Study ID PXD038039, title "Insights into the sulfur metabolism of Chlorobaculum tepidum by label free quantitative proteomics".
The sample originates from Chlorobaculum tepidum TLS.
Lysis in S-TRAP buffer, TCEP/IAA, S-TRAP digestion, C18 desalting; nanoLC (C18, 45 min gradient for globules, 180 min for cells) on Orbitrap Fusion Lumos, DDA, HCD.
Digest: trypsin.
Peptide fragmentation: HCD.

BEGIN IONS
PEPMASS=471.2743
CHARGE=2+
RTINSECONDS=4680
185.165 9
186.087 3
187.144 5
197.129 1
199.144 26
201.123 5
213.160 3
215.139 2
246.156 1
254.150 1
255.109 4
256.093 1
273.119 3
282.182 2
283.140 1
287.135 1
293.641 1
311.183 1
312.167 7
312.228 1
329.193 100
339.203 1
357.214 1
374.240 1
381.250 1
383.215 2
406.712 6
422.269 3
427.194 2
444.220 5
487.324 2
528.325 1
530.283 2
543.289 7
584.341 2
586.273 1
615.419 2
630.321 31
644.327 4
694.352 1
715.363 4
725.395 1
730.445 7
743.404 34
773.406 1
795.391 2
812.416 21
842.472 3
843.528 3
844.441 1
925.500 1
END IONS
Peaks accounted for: y3 at 329.193; y4 at 444.220; y5 at 543.289; y6 at 630.321; y7 at 743.404; y8 at 842.472; b2 at 199.144; b3 at 312.228; y3-H2O at 311.183; y3-NH3 at 312.167; y4-NH3 at 427.194; y7-H2O at 725.395; b4-H2O at 381.250; int IS at 201.123
Peptide: VVISVDPGR [secure, 99%]
Modifications: none
Calculated monoisotopic mass: 940.5342 Da
Mass error: -0.1 ppm
From protein: Phosphoribosylformylglycinamidine synthase subunit PurL (purL, Q8KD17)
Location: 691-699
Species: Chlorobaculum tepidum
Measured neutral mass: 940.534 Da
Order not fixed by the main ion series: P7-R9
Likely co-fragmented peptide: VLDKLNIK (2+, m/z 471.80): b2 at 213.160; y3 at 374.240; y4 at 487.324; y5 at 615.419; y6 at 730.445; y7 at 843.528